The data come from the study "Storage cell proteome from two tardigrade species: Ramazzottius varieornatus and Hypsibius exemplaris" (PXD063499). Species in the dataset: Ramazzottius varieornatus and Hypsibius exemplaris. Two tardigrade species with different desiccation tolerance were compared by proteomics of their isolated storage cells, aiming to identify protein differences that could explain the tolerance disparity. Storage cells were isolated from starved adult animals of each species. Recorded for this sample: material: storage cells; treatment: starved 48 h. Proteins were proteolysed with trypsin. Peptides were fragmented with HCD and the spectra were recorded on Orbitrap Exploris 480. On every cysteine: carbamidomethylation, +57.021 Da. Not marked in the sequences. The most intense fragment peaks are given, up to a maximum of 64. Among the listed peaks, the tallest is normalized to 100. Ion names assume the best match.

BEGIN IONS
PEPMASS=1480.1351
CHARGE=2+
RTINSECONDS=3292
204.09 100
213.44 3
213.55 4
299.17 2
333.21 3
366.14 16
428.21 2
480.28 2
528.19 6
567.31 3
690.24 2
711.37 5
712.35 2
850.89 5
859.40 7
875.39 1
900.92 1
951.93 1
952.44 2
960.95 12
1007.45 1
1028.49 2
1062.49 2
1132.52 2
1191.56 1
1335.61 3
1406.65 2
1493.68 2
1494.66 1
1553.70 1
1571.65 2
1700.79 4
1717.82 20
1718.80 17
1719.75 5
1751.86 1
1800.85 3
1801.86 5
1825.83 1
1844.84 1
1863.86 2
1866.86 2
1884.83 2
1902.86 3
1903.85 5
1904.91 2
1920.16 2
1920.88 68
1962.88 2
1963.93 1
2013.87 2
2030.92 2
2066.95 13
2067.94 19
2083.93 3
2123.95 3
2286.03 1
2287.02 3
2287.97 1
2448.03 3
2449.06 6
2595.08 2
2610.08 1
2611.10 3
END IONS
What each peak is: {"333.21": "y_3", "480.28": "y_4", "567.31": "y_5", "711.37": "y_7", "1132.52": "y_11", "299.17": "b_3", "428.21": "b_4", "875.39": "b_9-H2O", "1553.70": "b_16-H2O", "204.09": "HexNAc oxonium", "366.14": "HexHexNAc oxonium", "528.19": "Hex2HexNAc oxonium", "859.40": "Y0++", "960.95": "Y1++", "1062.49": "Y2++", "1920.88": "Y1", "2066.95": "Y1+Fuc", "2123.95": "Y2", "2286.03": "Y3", "2067.94": "Y1+Fuc iso1", "2287.02": "Y3 iso1"}
Plausible peptides:
  LGQESAGSYN[+1241.4545]GSSFSVK: probable, 90%
Modified residues: an N-glycan of composition HexNAc3Hex3Fuc1 on N10; Chemical formula: C121H191N23O62; Error: +1.9 ppm; Protein: Secretory-abundant heat soluble protein 2 (SAHS2, J7MAN2); Location: 102-118; Observed mass: 2958.256 Da; Order not shown by the fragments: L1-Q3, S5-A6, G7-N10, G11-S12, S15-K17